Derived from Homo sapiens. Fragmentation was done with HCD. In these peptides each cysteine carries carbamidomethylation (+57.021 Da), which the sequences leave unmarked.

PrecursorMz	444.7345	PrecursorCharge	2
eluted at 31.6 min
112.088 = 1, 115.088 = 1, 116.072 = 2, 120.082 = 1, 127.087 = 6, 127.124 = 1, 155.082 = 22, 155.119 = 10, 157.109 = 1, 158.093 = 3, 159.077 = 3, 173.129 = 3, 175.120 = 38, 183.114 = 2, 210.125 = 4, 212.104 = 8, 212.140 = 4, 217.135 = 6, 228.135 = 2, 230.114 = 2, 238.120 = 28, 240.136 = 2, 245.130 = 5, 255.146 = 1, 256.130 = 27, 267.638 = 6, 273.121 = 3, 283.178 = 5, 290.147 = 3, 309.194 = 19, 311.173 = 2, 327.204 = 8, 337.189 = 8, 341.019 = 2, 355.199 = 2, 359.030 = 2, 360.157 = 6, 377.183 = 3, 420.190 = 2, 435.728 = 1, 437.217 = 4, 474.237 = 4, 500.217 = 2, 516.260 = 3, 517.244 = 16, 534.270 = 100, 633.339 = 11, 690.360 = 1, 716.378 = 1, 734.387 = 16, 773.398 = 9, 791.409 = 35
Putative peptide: PGTVPFDR, 99%
Molecular formula: C40H61N11O12
Theoretical neutral mass: 887.4501 Da
Precursor error: +4.9 ppm
Bonds covered: 7 of 7
Protein: EMILIN-1 (EMILIN1, Q9Y6C2)
Protein positions: 884-891
Order not fixed by the main ion series: none
What each peak is: 534.270 -> y4, 175.120 -> y1, 791.409 -> y7, 238.120 -> b3-H2O, 256.130 -> b3, 155.082 -> b2, 734.387 -> y6, 517.244 -> y4-NH3, 633.339 -> y5, 773.398 -> y7-H2O, 337.189 -> b4-H2O, 327.204 -> a4, 360.157 -> internal PFD, 217.135 -> internal PF-CO, 127.087 -> a2, 267.638 -> y4^2, 245.130 -> internal PF, 437.217 -> y3, 273.121 -> y2-NH3, 158.093 -> y1-NH3, 159.077 -> internal GT, 516.260 -> y4-H2O, 290.147 -> y2, 420.190 -> y3-NH3, 355.199 -> b4, 228.135 -> a3, 157.109 -> y1-H2O, 435.728 -> precursor-H2O^2, 716.378 -> y6-H2O, 112.088 -> immonium R-NH3, 120.082 -> immonium F